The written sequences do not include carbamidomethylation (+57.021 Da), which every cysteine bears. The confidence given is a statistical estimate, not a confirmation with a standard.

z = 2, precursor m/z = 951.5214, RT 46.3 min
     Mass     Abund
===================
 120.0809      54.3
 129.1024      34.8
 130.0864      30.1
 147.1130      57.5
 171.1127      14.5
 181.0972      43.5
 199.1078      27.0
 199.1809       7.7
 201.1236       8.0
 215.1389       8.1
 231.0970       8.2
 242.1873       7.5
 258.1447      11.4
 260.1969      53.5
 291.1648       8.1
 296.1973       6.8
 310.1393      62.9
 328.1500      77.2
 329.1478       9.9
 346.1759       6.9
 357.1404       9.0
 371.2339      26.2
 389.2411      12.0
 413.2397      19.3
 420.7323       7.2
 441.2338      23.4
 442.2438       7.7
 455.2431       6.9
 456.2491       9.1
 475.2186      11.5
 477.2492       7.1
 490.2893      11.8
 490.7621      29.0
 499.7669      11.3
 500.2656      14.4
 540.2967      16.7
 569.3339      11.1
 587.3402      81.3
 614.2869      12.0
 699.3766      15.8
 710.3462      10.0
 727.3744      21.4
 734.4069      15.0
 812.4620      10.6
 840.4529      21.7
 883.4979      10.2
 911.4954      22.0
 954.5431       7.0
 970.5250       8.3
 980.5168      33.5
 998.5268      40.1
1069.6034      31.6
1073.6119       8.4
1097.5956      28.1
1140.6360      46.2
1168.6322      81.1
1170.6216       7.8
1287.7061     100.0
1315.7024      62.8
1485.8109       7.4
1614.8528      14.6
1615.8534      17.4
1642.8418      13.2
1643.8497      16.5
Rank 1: VDRENILASVAFPTEIK, near certain, 99%
Modifications: none | Precursor mass error: +1.3 ppm | Backbone bonds with an ion: 12 of 16
Ion assignments: 147.11 -> y1 | 260.20 -> y2 | 389.24 -> y3 | 490.29 -> y4 | 587.34 -> y5 | 734.41 -> y6 | 614.29 -> b5 | 727.37 -> b6 | 840.45 -> b7 | 911.50 -> b8 | 456.25 -> b8++ | 998.53 -> b9 | 499.77 -> b9++ | 1097.60 -> b10 | 1168.63 -> b11 | 1315.70 -> b12 | 1642.84 -> b15 | 129.10 -> y1-H2O | 130.09 -> y1-NH3 | 242.19 -> y2-H2O | 569.33 -> y5-H2O | 710.35 -> b6-NH3 | 980.52 -> b9-H2O | 490.76 -> b9-H2O++ | 540.30 -> b10-H2O++ | 699.38 -> a6 | 812.46 -> a7 | 883.50 -> a8 | 1069.60 -> a10 | 1140.64 -> a11 | 1287.71 -> a12 | 1614.85 -> a15 | 171.11 -> int VA | 181.10 -> int PT-H2O | 199.11 -> int PT | 231.10 -> int TE | 258.14 -> int ASV | 310.14 -> int PTE-H2O | 328.15 -> int PTE | 346.18 -> int FPT | 441.23 -> int PTEI | 475.22 -> int FPTE | 120.08 -> Imm-F | 1615.85 -> a15 isotope | 1643.85 -> b15 isotope

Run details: Experimental condition: run type: standard. The peptide ions were fragmented by HCD. The sample consists of synthetic peptides.